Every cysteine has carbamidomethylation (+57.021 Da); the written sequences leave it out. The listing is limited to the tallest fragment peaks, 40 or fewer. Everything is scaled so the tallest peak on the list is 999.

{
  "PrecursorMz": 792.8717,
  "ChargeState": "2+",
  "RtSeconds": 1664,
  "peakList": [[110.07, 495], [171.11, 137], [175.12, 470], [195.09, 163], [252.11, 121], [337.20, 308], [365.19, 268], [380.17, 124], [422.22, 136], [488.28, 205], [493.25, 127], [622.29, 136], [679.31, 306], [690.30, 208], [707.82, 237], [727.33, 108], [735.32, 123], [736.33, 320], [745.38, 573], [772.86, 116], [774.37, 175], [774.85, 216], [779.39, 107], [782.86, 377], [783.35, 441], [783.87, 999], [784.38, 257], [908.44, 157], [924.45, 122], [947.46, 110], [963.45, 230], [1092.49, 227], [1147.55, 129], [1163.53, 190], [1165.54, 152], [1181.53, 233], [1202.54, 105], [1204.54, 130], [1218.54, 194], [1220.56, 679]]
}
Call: LEERTGYGGGFNER - fairly high
Chemical formula: C67H101N21O24
Mass error: -2.5 ppm
Intensity explained: 25%
Measured neutral mass: 1583.729 Da
Stretches of unproven order: L1-Y7, G10-E13
Explained peaks: 175.12 is y1; 622.29 is y5; 679.31 is y6; 736.33 is y7; 963.45 is b9; 783.87 is precursor-H2O++

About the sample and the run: Species listed for the study: Homo sapiens and Mus musculus. Sample details: strain: C57BL/6; material: cerebellum; genotype: Sacs knockout; extract: whole tissue lysate (8 M urea); method: Orbitrap Exploris 480. For digestion, trypsin was used. Ion dissociation was performed by HCD.